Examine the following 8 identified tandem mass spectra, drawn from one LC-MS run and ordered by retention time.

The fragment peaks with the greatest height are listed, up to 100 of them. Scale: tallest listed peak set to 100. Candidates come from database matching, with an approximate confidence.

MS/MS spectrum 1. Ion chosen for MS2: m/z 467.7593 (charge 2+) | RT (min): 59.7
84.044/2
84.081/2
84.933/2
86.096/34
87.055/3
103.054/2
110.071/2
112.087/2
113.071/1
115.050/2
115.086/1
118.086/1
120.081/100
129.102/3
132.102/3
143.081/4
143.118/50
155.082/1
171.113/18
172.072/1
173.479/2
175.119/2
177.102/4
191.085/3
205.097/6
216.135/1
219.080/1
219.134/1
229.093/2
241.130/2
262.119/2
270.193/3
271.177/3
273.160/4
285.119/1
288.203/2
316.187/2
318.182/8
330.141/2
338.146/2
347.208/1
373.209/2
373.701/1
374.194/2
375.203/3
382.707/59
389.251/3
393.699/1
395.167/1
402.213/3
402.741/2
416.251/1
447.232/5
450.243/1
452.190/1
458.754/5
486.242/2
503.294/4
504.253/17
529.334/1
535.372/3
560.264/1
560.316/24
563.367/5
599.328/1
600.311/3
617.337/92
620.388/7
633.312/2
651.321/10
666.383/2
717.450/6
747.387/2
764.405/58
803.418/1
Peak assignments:
132.102  y(1)
288.203  y(2)
389.251  y(3)
503.294  y(4)
560.316  y(5)
617.337  y(6)
764.405  y(7)
382.707  y(7)^2+
171.113  b(2)
318.182  b(3)
375.203  b(4)
803.418  b(8)
402.213  b(8)^2+
270.193  y(2)-H2O
271.177  y(2)-NH3
599.328  y(6)-H2O
600.311  y(6)-NH3
373.701  y(7)-H2O^2+
374.194  y(7)-NH3^2+
393.699  b(8)-NH3^2+
143.118  a(2)
347.208  a(4)
458.754  p-H2O^2+
115.050  GG internal
172.072  GN internal
177.102  FG-CO internal
205.097  FG internal
229.093  GGN internal
262.119  FGG internal
330.141  GGNT internal
86.096  L/I immonium
87.055  N immonium
112.087  R-NH3 immonium
120.081  F immonium
Proposed sequence: GLFGGNTRI (99%)
Cleavages seen: 7 of 8; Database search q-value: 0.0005

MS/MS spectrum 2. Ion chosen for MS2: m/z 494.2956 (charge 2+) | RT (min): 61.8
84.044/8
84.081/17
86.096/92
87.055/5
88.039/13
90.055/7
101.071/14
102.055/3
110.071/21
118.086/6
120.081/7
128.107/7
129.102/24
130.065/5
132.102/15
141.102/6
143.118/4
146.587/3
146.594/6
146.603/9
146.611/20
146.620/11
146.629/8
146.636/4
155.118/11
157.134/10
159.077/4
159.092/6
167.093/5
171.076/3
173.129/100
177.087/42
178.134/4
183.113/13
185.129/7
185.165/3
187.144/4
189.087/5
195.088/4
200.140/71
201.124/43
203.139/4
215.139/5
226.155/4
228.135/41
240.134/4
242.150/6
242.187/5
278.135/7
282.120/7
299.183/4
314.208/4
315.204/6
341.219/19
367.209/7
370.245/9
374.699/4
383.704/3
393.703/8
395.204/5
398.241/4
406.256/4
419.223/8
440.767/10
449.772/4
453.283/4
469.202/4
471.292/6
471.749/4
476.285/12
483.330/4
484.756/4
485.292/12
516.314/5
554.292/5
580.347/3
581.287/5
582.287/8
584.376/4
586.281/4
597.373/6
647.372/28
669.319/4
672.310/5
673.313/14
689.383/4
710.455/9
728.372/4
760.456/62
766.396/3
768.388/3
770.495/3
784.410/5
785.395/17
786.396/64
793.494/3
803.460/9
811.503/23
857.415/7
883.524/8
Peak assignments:
90.055  y(1)
177.087  y(2)
278.135  y(3)
647.372  y(6)
760.456  y(7)
228.135  b(2)
341.219  b(3)
597.373  b(5)
710.455  b(6)
811.503  b(7)
406.256  b(7)^2+
449.772  b(8)^2+
159.077  y(2)-H2O
226.155  b(4)-H2O^2+
580.347  b(5)-NH3
793.494  b(7)-H2O
440.767  b(8)-H2O^2+
87.055  a(1)
200.140  a(2)
485.292  p-H2O^2+
370.245  IKQ internal
471.292  KQLT internal
483.330  LIKQ internal
84.044  Q-NH3 immonium
84.081  K-NH3 immonium
86.096  L/I immonium
101.071  Q immonium
Proposed sequence: NLIKQLTSA (99%)
Cleavages seen: 6 of 8; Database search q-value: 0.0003

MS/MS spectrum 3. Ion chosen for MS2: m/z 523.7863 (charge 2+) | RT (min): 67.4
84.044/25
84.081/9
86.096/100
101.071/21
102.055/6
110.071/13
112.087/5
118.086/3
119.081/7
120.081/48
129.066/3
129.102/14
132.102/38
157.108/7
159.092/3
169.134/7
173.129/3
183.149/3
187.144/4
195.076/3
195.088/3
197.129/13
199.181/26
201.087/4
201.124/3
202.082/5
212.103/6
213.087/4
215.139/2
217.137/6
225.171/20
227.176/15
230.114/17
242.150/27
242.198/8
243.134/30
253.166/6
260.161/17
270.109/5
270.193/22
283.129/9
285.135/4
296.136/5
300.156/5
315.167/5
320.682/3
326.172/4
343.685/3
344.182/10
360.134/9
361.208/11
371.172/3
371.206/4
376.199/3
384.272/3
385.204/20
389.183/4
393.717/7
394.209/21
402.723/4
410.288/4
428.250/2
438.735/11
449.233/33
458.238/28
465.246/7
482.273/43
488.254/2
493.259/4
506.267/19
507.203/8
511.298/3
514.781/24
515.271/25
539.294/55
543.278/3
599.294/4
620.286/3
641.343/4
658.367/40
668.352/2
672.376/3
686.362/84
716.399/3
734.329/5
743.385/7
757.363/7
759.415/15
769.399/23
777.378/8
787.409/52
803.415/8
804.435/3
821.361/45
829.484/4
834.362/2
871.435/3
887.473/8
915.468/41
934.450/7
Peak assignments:
132.102  y(1)
260.161  y(2)
361.208  y(3)
777.378  y(7)
270.193  b(2)
482.273  b(4)
539.294  b(5)
686.362  b(6)
343.685  b(6)^2+
787.409  b(7)
394.209  b(7)^2+
915.468  b(8)
458.238  b(8)^2+
242.150  y(2)-H2O
243.134  y(2)-NH3
344.182  y(3)-NH3
253.166  b(2)-NH3
465.246  b(4)-NH3
668.352  b(6)-H2O
769.399  b(7)-H2O
385.204  b(7)-H2O^2+
449.233  b(8)-H2O^2+
242.198  a(2)
511.298  a(5)
658.367  a(6)
759.415  a(7)
887.473  a(8)
514.781  p-H2O^2+
515.271  p-NH3^2+
212.103  TQ-H2O internal
213.087  PD internal
230.114  TQ internal
270.109  PDG internal
326.172  LPD internal
84.044  Q-NH3 immonium
86.096  L/I immonium
101.071  Q immonium
112.087  R-NH3 immonium
120.081  F immonium
Proposed sequence: RLPDGFTQL (99%)
Cleavages seen: 6 of 8; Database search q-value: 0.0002
Probably co-isolated: LLSNLFHGM[Oxidation] (2+), giving b(2) 227.176, y(3) 360.134, b(4) 428.250, y(4) 507.203, y(5) 620.286, y(6) 734.329, y(7) 821.361, y(8) 934.450

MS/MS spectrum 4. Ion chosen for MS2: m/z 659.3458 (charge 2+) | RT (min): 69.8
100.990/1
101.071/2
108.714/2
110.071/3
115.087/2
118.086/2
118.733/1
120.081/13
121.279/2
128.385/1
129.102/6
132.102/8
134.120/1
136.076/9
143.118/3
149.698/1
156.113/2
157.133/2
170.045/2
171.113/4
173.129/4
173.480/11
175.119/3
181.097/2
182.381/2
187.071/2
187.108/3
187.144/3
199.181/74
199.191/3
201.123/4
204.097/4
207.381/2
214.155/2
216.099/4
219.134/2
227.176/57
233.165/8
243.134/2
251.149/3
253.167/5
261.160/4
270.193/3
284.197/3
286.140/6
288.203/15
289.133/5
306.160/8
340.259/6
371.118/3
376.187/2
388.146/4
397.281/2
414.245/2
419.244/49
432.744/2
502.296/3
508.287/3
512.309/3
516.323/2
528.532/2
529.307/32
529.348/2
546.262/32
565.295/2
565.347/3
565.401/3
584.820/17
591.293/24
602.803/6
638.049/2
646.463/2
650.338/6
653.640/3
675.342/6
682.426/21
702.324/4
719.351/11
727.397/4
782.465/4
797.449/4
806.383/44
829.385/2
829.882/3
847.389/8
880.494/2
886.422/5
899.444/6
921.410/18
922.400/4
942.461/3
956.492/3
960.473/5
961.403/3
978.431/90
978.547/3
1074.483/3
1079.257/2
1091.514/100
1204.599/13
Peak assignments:
306.160  y(2)
419.244  y(3)
591.293  y(5)
719.351  y(6)
806.383  y(7)
921.410  y(8)
978.431  y(9)
1091.514  y(10)
546.262  y(10)^2+
1204.599  y(11)
602.803  y(11)^2+
227.176  b(2)
340.259  b(3)
397.281  b(4)
512.309  b(5)
727.397  b(7)
899.444  b(9)
584.820  b(11)^2+
289.133  y(2)-NH3
702.324  y(6)-NH3
961.403  y(9)-NH3
1074.483  y(10)-NH3
199.181  a(2)
650.338  p-H2O^2+
143.118  LG-CO internal
171.113  LG internal
216.099  SQ internal
270.193  LR internal
284.197  LLG internal
286.140  LGD internal
388.146  GDSQ internal
101.071  Q immonium
Proposed sequence: ILLGDSQGDLRM (99%)
Cleavages seen: 10 of 11; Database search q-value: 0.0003

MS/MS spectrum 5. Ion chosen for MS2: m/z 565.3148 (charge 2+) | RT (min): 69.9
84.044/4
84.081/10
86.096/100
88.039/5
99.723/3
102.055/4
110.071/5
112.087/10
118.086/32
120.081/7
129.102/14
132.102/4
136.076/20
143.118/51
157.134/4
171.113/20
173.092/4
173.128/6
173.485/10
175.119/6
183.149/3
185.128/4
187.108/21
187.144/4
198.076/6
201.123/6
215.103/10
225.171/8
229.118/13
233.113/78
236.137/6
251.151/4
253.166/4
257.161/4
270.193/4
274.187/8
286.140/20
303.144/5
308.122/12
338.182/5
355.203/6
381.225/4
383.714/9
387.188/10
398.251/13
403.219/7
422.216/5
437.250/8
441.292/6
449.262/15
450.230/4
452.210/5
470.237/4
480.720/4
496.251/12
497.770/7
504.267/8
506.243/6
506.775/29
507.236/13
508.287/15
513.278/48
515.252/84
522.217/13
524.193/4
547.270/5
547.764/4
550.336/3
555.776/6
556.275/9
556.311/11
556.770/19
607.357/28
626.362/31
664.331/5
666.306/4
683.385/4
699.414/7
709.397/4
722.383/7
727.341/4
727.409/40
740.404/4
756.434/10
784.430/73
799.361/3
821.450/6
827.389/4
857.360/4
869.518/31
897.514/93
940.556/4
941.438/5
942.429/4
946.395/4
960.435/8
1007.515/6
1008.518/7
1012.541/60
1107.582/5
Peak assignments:
118.086  y(1)
233.113  y(2)
403.219  y(4)
504.267  y(5)
270.193  b(2)
398.251  b(3)
513.278  b(4)
626.362  b(5)
727.409  b(6)
784.430  b(7)
897.514  b(8)
449.262  b(8)^2+
1012.541  b(9)
506.775  b(9)^2+
215.103  y(2)-H2O
253.166  b(2)-NH3
381.225  b(3)-NH3
496.251  b(4)-NH3
709.397  b(6)-H2O
355.203  b(6)-H2O^2+
383.714  b(7)-H2O^2+
497.770  b(9)-H2O^2+
699.414  a(6)
756.434  a(7)
869.518  a(8)
556.311  p-H2O^2+
143.118  GL-CO internal
171.113  GL internal
201.123  DL-CO internal
229.118  DL internal
286.140  GLD internal
387.188  DLTG internal
84.044  Q-NH3 immonium
86.096  L/I immonium
88.039  D immonium
112.087  R-NH3 immonium
Proposed sequence: RIQDLTGLDV (99%)
Cleavages seen: 8 of 9; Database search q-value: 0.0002

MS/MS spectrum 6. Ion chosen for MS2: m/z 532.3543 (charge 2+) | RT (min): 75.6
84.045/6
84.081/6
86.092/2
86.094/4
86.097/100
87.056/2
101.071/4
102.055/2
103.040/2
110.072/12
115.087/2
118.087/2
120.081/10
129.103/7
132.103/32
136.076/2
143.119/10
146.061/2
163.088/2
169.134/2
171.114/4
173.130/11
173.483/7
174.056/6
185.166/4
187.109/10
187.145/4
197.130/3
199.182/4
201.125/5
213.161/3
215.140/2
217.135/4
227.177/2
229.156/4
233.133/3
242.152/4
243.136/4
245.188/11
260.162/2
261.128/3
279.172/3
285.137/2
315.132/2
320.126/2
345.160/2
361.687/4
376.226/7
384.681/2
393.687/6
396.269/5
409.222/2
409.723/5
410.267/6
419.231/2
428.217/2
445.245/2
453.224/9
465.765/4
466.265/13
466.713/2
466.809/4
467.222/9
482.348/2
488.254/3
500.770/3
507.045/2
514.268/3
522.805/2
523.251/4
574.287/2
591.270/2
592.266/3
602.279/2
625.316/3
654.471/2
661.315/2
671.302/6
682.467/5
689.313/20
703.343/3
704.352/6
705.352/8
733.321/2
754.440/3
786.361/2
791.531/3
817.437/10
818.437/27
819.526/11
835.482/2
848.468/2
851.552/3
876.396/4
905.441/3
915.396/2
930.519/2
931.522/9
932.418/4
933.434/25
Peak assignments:
132.103  y(1)
245.188  y(2)
851.552  y(7)
213.161  b(2)
482.348  b(4)
682.467  b(6)
819.526  b(7)
410.267  b(7)^2+
466.809  b(8)^2+
227.177  y(2)-H2O
185.166  a(2)
654.471  a(6)
791.531  a(7)
86.097  L/I immonium
110.072  H immonium
Proposed sequence: VLIRLSHLL (98%)
Cleavages seen: 5 of 8; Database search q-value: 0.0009
Probably co-isolated: M[Oxidation]LFHGSPFI (2+), giving b(2) 261.128, y(2) 279.172, y(3) 376.226, b(5) 602.279, b(6) 689.313, b(7) 786.361, b(8) 933.434

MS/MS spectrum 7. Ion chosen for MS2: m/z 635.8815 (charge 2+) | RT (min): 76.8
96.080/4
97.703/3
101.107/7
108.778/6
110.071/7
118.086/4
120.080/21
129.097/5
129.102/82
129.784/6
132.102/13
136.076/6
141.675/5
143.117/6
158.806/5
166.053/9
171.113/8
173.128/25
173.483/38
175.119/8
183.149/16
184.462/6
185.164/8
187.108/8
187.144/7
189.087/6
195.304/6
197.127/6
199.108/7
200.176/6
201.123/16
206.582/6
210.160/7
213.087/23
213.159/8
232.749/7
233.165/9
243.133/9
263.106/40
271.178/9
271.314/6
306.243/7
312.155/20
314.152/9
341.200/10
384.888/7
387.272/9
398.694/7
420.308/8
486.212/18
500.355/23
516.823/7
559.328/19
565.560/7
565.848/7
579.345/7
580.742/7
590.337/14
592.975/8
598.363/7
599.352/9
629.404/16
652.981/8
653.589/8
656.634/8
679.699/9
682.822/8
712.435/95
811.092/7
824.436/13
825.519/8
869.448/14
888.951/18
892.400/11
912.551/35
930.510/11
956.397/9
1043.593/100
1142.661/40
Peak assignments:
132.102  y(1)
500.355  y(4)
712.435  y(6)
825.519  y(7)
912.551  y(8)
1043.593  y(9)
1142.661  y(10)
559.328  b(5)
271.178  y(2)-NH3
210.160  b(2)-H2O
341.200  b(3)-H2O
101.107  a(1)
200.176  a(2)
312.155  PDV internal
Proposed sequence: KVMSIPDVIRL (99%)
Cleavages seen: 7 of 10; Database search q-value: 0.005

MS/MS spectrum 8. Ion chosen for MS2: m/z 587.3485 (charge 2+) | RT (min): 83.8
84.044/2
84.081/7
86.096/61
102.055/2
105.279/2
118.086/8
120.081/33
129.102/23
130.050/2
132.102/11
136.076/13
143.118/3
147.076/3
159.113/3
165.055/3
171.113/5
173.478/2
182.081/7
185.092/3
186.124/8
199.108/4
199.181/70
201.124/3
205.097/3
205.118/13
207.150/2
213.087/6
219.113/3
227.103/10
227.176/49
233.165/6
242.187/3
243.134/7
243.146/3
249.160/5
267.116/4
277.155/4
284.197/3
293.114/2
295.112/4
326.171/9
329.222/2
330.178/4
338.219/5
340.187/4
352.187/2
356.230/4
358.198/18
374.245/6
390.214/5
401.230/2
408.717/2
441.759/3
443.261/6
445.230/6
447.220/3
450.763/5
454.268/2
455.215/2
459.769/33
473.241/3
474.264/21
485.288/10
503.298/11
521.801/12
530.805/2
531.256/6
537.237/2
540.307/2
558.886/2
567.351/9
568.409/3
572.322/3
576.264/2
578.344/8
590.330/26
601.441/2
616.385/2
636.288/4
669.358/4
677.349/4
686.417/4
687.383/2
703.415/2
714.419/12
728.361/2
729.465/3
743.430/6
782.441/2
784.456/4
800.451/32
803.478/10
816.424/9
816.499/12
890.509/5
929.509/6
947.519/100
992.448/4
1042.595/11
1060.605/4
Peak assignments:
132.102  y(1)
358.198  y(3)
445.230  y(4)
743.430  y(7)
800.451  y(8)
947.519  y(9)
474.264  y(9)^2+
1060.605  y(10)
530.805  y(10)^2+
227.176  b(2)
374.245  b(3)
616.385  b(6)
729.465  b(7)
816.499  b(8)
1042.595  b(10)
521.801  b(10)^2+
243.134  y(2)-H2O
340.187  y(3)-H2O
540.307  y(5)-H2O
782.441  y(8)-H2O
929.509  y(9)-H2O
356.230  b(3)-H2O
199.181  a(2)
578.344  p-H2O^2+
185.092  SP internal
186.124  GK internal
199.108  PE-CO internal
201.124  LS internal
205.097  FG internal
227.103  PE internal
242.187  KL internal
243.146  GGK internal
390.214  FGGK internal
84.044  E-H2O immonium
84.081  K-NH3 immonium
86.096  L/I immonium
102.055  E immonium
120.081  F immonium
Proposed sequence: LLFGGKLSPEL (99%)
Cleavages seen: 8 of 10; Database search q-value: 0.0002

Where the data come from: Species of origin: Homo sapiens. The sample: run type: fraction series; strain: SK-N-MC expressing HLA-A*02:01; material: cells; health: Ewing sarcoma; treatment: interferon gamma; dose: 100 IU/mL; time: 24 h; extract: HLA class I peptides (bb7.2 immunoprecipitation); fraction: 2. Sample preparation did not include digestion with a protease. Measured on Orbitrap Fusion (HCD).